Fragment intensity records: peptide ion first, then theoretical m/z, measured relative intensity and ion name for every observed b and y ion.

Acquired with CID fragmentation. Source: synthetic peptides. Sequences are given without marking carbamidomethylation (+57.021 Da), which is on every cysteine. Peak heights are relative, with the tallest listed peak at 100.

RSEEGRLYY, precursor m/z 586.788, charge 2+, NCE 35
671.351 : 100.00 <y5>
496.251 : 91.99 <b8 2+>
358.178 : 87.01 <b6 2+>
502.226 : 77.98 <b4>
800.394 : 52.98 <y6>
1016.468 : 47.00 <y8>
345.145 : 43.99 <y2>
373.183 : 39.99 <b3>
414.720 : 27.00 <b7 2+>
929.436 : 18.01 <y7>
559.247 : 17.00 <b5>
400.701 : 16.00 <y6 2+>
182.081 : 11.00 <y1>
244.140 : 9.00 <b2>
991.496 : 8.00 <b8>
508.738 : 7.00 <y8 2+>
458.229 : 4.00 <y3>
715.348 : 4.00 <b6>
614.330 : 3.00 <y4>
336.179 : 2.00 <y5 2+>
465.222 : 2.00 <y7 2+>
828.432 : 1.00 <b7>

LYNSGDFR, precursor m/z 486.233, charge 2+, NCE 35
695.311 : 100.00 <y6>
478.230 : 36.01 <b4>
277.155 : 26.00 <b2>
581.268 : 21.00 <y5>
494.236 : 14.00 <y4>
391.198 : 9.00 <b3>
322.187 : 8.00 <y2>
858.374 : 5.00 <y7>
429.691 : 4.00 <y7 2+>
175.119 : 3.00 <y1>
437.214 : 3.00 <y3>
650.278 : 3.00 <b6>
348.159 : 2.00 <y6 2+>

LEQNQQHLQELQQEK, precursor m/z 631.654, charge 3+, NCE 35
825.913 : 100.00 <y13 2+>
761.884 : 49.00 <y12 2+>
613.294 : 18.99 <b5>
890.435 : 18.01 <y14 2+>
560.281 : 17.00 <b9 2+>
243.134 : 16.00 <b2>
576.804 : 16.00 <y9 2+>
774.399 : 11.00 <y6>
704.863 : 9.00 <y11 2+>
640.833 : 7.00 <y10 2+>
371.193 : 6.00 <b3>
496.251 : 6.00 <b8 2+>
532.273 : 6.00 <y4>
508.275 : 5.00 <y8 2+>
645.357 : 5.00 <y5>
681.344 : 5.00 <b11 2+>
873.924 : 5.00 <b14 2+>
902.458 : 5.00 <y7>
809.403 : 4.00 <b13 2+>
404.214 : 3.00 <y3>
485.235 : 3.00 <b4>
745.373 : 3.00 <b12 2+>
878.411 : 3.00 <b7>
1015.542 : 3.00 <y8>
439.709 : 2.00 <b7 2+>
741.353 : 2.00 <b6>
276.155 : 1.00 <y2>
387.703 : 1.00 <y6 2+>
991.496 : 1.00 <b8>

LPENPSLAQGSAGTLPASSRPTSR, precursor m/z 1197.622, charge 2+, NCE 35
1028.032 : 100.00 <y21 2+>
1092.554 : 42.99 <y22 2+>
971.011 : 26.00 <y20 2+>
460.251 : 9.00 <y4>
1141.080 : 9.00 <y23 2+>
958.506 : 6.00 <y9>
1934.993 : 5.00 <b20>
822.436 : 4.00 <b8>
922.485 : 4.00 <y19 2+>
1071.591 : 4.00 <y10>
1007.516 : 3.00 <b10>
1444.750 : 3.00 <y15>
454.230 : 2.00 <b4>
638.314 : 2.00 <b6>
722.879 : 2.00 <y15 2+>
751.398 : 2.00 <b7>
786.908 : 2.00 <y16 2+>
878.969 : 2.00 <y18 2+>
950.494 : 2.00 <b9>
1094.548 : 2.00 <b11>
1110.566 : 2.00 <b23 2+>
1165.585 : 2.00 <b12>
1229.660 : 2.00 <y12>
1300.697 : 2.00 <y13>
1436.738 : 2.00 <b15>
1643.846 : 2.00 <y17>
694.368 : 1.00 <y14 2+>
703.385 : 1.00 <y6>
1172.638 : 1.00 <y11>
1323.654 : 1.00 <b14>
1387.729 : 1.00 <y14>
1572.809 : 1.00 <y16>

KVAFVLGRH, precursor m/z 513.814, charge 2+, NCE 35
799.457 : 100.00 <y7>
482.283 : 56.01 <y4>
581.352 : 43.99 <y5>
449.767 : 37.01 <y8 2+>
898.526 : 37.01 <y8>
728.420 : 36.01 <y6>
871.551 : 36.01 <b8>
369.199 : 34.01 <y3>
545.345 : 18.01 <b5>
658.429 : 18.01 <b6>
156.077 : 16.00 <y1>
400.232 : 15.00 <y7 2+>
228.171 : 8.00 <b2>
299.208 : 7.00 <b3>
436.279 : 7.00 <b8 2+>
364.714 : 6.00 <y6 2+>
312.178 : 4.00 <y2>
715.450 : 4.00 <b7>
273.176 : 2.00 <b5 2+>
358.229 : 2.00 <b7 2+>
291.180 : 1.00 <y5 2+>

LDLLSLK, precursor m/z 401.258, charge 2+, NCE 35
688.424 : 100.00 <y6>
344.716 : 83.01 <y6 2+>
460.313 : 48.00 <y4>
347.229 : 28.00 <y3>
573.397 : 21.00 <y5>
342.202 : 16.00 <b3>
229.118 : 11.00 <b2>
147.113 : 4.00 <y1>
260.197 : 4.00 <y2>
455.286 : 4.00 <b4>
655.403 : 2.00 <b6>
542.318 : 1.00 <b5>

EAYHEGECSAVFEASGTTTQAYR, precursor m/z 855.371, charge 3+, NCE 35
790.820 : 100.00 <b14 2+>
1113.966 : 73.34 <b21 2+>
1195.498 : 73.34 <b22 2+>
834.336 : 66.65 <b15 2+>
897.442 : 60.01 <y8>
1078.447 : 53.32 <b20 2+>
638.326 : 39.99 <y5>
840.421 : 39.99 <y7>
338.182 : 33.33 <y2>
739.373 : 33.33 <y6>
755.301 : 26.66 <b13 2+>
984.474 : 26.66 <y9>
1014.418 : 26.66 <b19 2+>
1233.484 : 26.66 <b11>
409.219 : 20.00 <y3>
537.278 : 20.00 <y4>
913.370 : 20.00 <b17 2+>
1055.512 : 20.00 <y10>
269.143 : 13.33 <y4 2+>
567.711 : 13.33 <b10 2+>
617.246 : 13.33 <b11 2+>
690.780 : 13.33 <b12 2+>
794.884 : 13.33 <y15 2+>
816.316 : 13.33 <b7>
963.894 : 13.33 <b18 2+>
1134.416 : 13.33 <b10>
666.315 : 6.67 <y12 2+>
1184.554 : 6.67 <y11>
1331.623 : 6.67 <y12>

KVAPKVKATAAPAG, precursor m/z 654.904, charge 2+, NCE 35
1065.678 : 100.00 <b11>
623.424 : 48.00 <b6>
533.343 : 39.99 <b11 2+>
244.129 : 35.01 <y3>
617.388 : 34.01 <b13 2+>
1010.599 : 33.01 <y11>
541.322 : 25.00 <y12 2+>
581.869 : 23.00 <b12 2+>
1081.636 : 18.01 <y12>
590.856 : 17.00 <y13 2+>
994.641 : 16.00 <b10>
558.288 : 15.00 <y7>
524.355 : 13.00 <b5>
505.803 : 11.00 <y11 2+>
923.604 : 9.00 <b9>
299.208 : 7.00 <b3>
686.383 : 6.00 <y8>
785.452 : 6.00 <y9>
315.166 : 4.00 <y4>
822.556 : 4.00 <b8>
457.277 : 2.00 <y10 2+>
497.824 : 1.00 <b10 2+>
751.519 : 1.00 <b7>
1180.705 : 1.00 <y13>

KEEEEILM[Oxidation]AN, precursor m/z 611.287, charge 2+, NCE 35
758.357 : 100.00 <b6>
871.441 : 75.98 <b7>
464.217 : 71.00 <y4>
1018.476 : 64.01 <b8>
1089.513 : 54.00 <b9>
509.742 : 37.01 <b8 2+>
351.133 : 36.01 <y3>
645.273 : 29.00 <b5>
545.260 : 28.00 <b9 2+>
577.301 : 26.00 <y5>
204.098 : 13.00 <y2>
516.230 : 11.00 <b4>
706.344 : 9.00 <y6>
835.387 : 6.00 <y7>
387.187 : 4.00 <b3>
964.429 : 3.00 <y8>
436.224 : 2.00 <b7 2+>

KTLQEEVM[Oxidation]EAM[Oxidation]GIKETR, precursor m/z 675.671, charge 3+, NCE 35
648.818 : 100.00 <y11 2+>
948.956 : 81.84 <y16 2+>
875.424 : 50.00 <b15 2+>
276.167 : 36.35 <y2>
898.432 : 31.81 <y15 2+>
777.861 : 27.27 <y13 2+>
661.802 : 22.73 <b11 2+>
533.304 : 18.18 <y4>
703.410 : 18.18 <y6>
461.245 : 13.64 <y8 2+>
599.284 : 13.64 <y10 2+>
646.388 : 13.64 <y5>
746.855 : 13.64 <b13 2+>
828.446 : 13.64 <b7>
841.890 : 13.64 <y14 2+>
850.445 : 13.64 <y7>
588.284 : 9.09 <b10 2+>
600.335 : 9.09 <b5>
713.339 : 9.09 <y12 2+>
810.902 : 9.09 <b14 2+>
925.947 : 9.09 <b16 2+>
405.209 : 4.54 <y3>
552.766 : 4.54 <b9 2+>
690.313 : 4.54 <b12 2+>
729.378 : 4.54 <b6>
921.482 : 4.54 <y8>
1104.524 : 4.54 <b9>